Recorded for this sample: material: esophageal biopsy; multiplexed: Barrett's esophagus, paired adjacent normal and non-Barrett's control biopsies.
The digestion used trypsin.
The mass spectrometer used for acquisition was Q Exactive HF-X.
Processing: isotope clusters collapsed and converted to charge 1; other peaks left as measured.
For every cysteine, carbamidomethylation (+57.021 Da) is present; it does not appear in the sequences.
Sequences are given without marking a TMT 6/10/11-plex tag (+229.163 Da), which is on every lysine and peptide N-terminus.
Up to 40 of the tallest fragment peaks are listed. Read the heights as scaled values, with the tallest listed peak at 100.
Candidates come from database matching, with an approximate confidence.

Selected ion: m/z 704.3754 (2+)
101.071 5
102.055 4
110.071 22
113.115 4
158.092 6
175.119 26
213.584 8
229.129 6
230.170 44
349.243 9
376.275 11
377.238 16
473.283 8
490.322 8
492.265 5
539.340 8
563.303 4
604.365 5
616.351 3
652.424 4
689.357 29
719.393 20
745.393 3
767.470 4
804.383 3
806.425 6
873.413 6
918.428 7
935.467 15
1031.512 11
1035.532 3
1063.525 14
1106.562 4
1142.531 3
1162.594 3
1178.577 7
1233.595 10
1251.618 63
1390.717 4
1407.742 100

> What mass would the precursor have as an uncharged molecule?
It is 1406.736 Da, since (m/z − 1.00728) × 2 gives that value.

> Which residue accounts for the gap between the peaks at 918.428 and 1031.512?
It works out to 113.084, which fits leucine or isoleucine (L/I) (residue mass 113.084).

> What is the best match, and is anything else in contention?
{"FLNDSEQVAR": "near certain"}

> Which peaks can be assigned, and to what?
101.071 = immonium Q | 102.055 = immonium E | 158.092 = y1-NH3 | 175.119 = y1 | 229.129 = y2-NH3 | 230.170 = cleaved tag | 349.243 = a1 | 377.238 = b1 | 473.283 = y4 | 490.322 = b2 | 604.365 = b3 | 689.357 = y6 | 719.393 = b4 | 804.383 = y7 | 806.425 = b5 | 918.428 = y8 | 935.467 = b6 | 1031.512 = y9 | 1035.532 = a7 | 1063.525 = b7 | 1162.594 = b8 | 1407.742 = p